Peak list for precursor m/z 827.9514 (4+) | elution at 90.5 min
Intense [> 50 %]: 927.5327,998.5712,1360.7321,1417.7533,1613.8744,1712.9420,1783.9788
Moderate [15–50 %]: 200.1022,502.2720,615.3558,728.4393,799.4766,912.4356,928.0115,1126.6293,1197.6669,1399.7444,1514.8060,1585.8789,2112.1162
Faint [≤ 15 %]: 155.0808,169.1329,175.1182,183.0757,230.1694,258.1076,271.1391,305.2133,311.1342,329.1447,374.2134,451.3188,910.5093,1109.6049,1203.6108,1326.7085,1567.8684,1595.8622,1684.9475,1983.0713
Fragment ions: none
Hits: not identified

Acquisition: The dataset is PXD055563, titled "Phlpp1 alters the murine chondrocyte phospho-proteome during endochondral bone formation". Sample from Mus musculus. Sample conditions: material: chondrocytes; extract: total protein (unenriched); fraction: 09. Enzyme used for proteolysis: trypsin. Instrument | Orbitrap Fusion Lumos.